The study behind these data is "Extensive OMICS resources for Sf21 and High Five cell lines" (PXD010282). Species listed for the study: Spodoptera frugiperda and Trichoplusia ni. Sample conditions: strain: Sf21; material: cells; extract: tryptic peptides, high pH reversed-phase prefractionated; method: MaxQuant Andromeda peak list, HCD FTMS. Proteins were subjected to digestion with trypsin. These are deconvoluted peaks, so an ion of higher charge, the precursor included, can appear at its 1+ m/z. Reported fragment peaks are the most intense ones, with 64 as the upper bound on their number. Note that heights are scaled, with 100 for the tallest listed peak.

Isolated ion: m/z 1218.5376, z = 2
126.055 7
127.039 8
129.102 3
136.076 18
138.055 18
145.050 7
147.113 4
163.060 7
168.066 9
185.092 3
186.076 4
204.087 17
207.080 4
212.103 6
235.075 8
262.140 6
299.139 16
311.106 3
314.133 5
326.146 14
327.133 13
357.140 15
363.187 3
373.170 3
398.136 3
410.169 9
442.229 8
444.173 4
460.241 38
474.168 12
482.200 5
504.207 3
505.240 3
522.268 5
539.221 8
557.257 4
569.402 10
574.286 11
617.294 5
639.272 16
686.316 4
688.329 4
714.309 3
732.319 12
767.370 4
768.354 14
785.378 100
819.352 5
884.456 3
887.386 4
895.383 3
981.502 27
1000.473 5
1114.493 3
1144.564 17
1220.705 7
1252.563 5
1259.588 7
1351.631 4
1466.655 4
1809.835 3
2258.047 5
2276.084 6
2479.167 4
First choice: YYM[Oxidation]SPSGDFLDYPVPNNPTDK
Confidence in the match: 99%
Modifications: oxidation on M3
Elemental formula: C110H154N24O37S
Backbone bonds with an ion: 12 of 20
Neutral mass: 2435.061 Da
What each peak is: 147.11 -> y1 +K, 262.14 -> y2 +D, 363.19 -> y3 +T, 460.24 -> y4 +P, 574.29 -> y5 +N, 688.33 -> y6 +N, 785.38 -> y7 +P, 981.50 -> y9 +PV, 1144.56 -> y10 +Y, 1259.59 -> y11 +D, 327.13 -> b2 +YY, 474.17 -> b3 +M[Oxidation], 129.10 -> y1-H2O, 442.23 -> y4-H2O, 557.26 -> y5-NH3, 767.37 -> y7-H2O, 768.35 -> y7-NH3, 410.17 -> b3-CH4SO, 299.14 -> a2, 185.09 -> int SP, 207.08 -> int M[Oxidation]S-CO, 212.10 -> int PN, 235.08 -> int M[Oxidation]S, 311.11 -> int YM[Oxidation], 314.13 -> int PTD, 326.15 -> int PNN, 357.14 -> int PSGD, 398.14 -> int YM[Oxidation]S, 504.21 -> int PSGDF, 522.27 -> int PVPNN, 617.29 -> int PSGDFL, 639.27 -> int PNNPTD, 136.08 -> imm(Y)